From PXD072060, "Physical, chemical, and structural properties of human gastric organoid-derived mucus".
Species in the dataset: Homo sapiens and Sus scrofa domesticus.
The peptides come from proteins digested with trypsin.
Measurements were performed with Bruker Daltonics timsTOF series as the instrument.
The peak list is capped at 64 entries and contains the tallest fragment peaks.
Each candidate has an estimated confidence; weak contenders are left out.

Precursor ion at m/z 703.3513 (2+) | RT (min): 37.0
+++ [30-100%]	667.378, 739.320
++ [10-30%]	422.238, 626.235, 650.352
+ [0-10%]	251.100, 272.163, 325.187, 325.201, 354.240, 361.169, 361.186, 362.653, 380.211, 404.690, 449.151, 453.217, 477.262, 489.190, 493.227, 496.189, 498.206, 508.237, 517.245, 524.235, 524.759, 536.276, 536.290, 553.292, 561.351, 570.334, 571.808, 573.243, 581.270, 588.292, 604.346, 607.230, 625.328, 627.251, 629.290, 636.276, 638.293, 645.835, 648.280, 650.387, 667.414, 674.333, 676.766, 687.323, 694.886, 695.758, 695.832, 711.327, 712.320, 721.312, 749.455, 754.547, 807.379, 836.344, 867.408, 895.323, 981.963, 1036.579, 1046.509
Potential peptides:
* MDHQNIPPLNNL | 80%
Interpreted peaks: 667.378 [y6]; 626.235 [b5]; 739.320 [b6]; 1046.509 [b9]; 650.352 [y6-NH3]; 721.312 [b6-H2O]; 629.290 [b11-NH3++]; 711.327 [a6]; 325.187 [NIP internal]; 422.238 [NIPP internal]